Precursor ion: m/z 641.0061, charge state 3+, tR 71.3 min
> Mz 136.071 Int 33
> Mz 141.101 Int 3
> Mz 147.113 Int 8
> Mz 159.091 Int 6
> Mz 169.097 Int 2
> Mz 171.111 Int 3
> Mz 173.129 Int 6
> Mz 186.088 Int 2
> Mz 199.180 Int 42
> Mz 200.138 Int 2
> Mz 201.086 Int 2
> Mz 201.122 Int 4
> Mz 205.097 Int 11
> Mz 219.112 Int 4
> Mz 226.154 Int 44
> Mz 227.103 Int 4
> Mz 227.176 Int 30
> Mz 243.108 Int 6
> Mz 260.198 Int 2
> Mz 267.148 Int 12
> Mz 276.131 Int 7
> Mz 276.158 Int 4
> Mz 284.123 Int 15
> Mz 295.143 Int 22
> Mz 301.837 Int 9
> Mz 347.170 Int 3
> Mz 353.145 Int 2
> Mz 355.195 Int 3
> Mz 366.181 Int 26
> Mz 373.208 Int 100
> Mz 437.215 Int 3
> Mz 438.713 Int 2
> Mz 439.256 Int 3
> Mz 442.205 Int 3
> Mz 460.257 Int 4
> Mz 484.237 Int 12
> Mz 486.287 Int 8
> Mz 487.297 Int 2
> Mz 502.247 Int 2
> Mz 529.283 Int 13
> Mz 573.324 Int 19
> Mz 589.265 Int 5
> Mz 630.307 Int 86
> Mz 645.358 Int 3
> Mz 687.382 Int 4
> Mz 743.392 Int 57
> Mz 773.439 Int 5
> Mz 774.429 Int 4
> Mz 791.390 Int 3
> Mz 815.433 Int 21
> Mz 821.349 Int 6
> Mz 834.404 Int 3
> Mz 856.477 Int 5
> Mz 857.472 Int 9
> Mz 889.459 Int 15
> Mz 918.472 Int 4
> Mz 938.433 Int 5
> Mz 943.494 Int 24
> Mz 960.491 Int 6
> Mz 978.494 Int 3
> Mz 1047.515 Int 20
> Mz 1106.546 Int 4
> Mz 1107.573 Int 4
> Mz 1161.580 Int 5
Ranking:
- IIFAGAGGQYSILGAEPKE (99%)
Calculated monoisotopic mass: 1919.9993 Da | Backbone bonds with an ion: 10 of 18 | From protein: RCC1-like domain-containing protein (SMACR_00722, A0A8S9A1E7) | Residues: 602-620 | Taxon: Sordaria macrospora | Order not shown by the fragments: F3-G8, G14-A15, K18-E19
Fragment matches:
171.111 int. LG
173.129 int. SI-CO
186.088 int. GQ
199.180 a2
201.086 int. AE
201.122 int. SI
219.112 int. FA
226.154 int. PK
227.103 int. EP
227.176 b2
243.108 int. GGQ
276.131 int. FAG
276.158 y2
347.170 int. FAGA
355.195 y3-H2O
373.208 y3
484.237 y4-H2O
502.247 y4
630.307 y6
687.382 b8
743.392 y7
815.433 b9
856.477 y8
943.494 y9
960.491 b10-H2O
978.494 b10
1047.515 b11-H2O
1161.580 b12-NH3

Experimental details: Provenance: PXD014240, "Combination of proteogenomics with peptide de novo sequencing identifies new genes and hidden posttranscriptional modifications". Species of origin: Sordaria macrospora. Recorded for this sample: strain: R19027 (wild type); genotype: wild type; genome: PRJNA391581; material: mycelium; time: 7 days; medium: BMM liquid medium; method: trypsin digestion, pH 8. The protease used was trypsin.